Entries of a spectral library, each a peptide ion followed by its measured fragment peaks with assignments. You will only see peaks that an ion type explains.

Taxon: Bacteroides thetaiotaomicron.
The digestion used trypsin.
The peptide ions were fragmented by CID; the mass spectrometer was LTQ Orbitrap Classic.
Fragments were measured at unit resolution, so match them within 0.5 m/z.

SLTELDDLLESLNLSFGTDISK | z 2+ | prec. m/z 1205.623
602.28 ... 125 "y6-H2O"
620.25 ... 310 "y6"
756.44 ... 168 "b7-H2O"
767.35 ... 361 "y7"
768.46 ... 96 "y7 isotope"
854.46 ... 999 "y8"
855.56 ... 258 "y8 isotope"
869.35 ... 216 "b8-H2O"
887.37 ... 137 "b8"
982.42 ... 254 "b9-H2O"
1081.55 ... 907 "y10"
1082.50 ... 230 "y10 isotope"
1281.72 ... 608 "y12"
1282.72 ... 149 "y12 isotope"
1410.83 ... 451 "y13"
1411.71 ... 98 "y13 isotope"
1523.78 ... 410 "y14"
1538.75 ... 198 "b14-H2O"
1539.87 ... 160 "b14-H2O isotope"
1556.78 ... 773 "b14"
1643.85 ... 458 "b15"
1644.95 ... 102 "b15 isotope"
1948.97 ... 160 "b18"
Chance of being right: 90%